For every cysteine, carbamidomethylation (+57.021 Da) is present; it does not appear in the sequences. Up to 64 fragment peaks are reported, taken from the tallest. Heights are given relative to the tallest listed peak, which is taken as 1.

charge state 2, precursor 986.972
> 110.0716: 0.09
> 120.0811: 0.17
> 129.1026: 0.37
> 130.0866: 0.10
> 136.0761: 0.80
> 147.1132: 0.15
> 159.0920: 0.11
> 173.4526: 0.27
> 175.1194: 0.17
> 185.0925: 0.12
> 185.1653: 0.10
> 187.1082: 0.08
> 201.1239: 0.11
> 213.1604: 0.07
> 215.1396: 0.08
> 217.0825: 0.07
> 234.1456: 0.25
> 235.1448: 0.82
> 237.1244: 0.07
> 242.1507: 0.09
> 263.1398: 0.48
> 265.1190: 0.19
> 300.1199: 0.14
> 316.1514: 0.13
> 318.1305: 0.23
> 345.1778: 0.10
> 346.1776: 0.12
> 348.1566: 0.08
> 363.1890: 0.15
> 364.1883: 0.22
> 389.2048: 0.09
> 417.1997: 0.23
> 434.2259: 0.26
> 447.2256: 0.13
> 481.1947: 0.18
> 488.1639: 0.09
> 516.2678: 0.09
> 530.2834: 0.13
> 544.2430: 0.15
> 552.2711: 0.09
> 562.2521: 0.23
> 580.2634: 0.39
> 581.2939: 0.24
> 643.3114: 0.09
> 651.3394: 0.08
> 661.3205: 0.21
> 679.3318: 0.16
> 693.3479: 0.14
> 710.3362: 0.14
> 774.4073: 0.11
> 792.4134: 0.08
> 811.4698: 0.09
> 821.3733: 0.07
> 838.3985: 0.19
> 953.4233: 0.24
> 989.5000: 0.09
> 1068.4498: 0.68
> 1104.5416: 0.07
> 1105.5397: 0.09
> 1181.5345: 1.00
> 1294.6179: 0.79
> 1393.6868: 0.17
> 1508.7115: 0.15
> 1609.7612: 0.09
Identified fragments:
147.1132  y1
234.1456  y2
363.1890  y3
434.2259  y4
581.2939  y5
710.3362  y6
838.3985  y7
1294.6179  y11
1393.6868  y12
1508.7115  y13
1609.7612  y14
263.1398  b2
364.1883  b3
580.2634  b5
679.3318  b6
129.1026  y1-H2O
130.0866  y1-NH3
345.1778  y3-H2O
417.1997  y4-NH3
821.3733  y7-NH3
346.1776  b3-H2O
447.2256  b4-H2O
562.2521  b5-H2O
661.3205  b6-H2O
235.1448  a2
552.2711  a5
651.3394  a6
217.0825  int. TD
237.1244  int. YT-CO
265.1190  int. YT
300.1199  int. TTD-H2O
316.1514  int. TDV
318.1305  int. TTD
348.1566  int. EFA
481.1947  int. YTTD
120.0811  immonium F
136.0761  immonium Y
Possible peptides:
#1 VYTTDVVVEEQEFAESK (secure)
PTMs: none; Monoisotopic mass: 1971.9313 Da; Bonds covered: 12 of 16; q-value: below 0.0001; Neutral mass: 1971.929 Da

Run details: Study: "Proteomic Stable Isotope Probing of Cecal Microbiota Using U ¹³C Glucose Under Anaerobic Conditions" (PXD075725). Recorded for this sample: organism: mouse cecal microbiota; treatment: 100% U-13C glucose labelling; medium: deoxygenated M9 medium with 0.3 g/L sodium thioglycolate; setting: anaerobic incubation. Digestion: trypsin. Instrument: Orbitrap Fusion Lumos; fragmentation: HCD.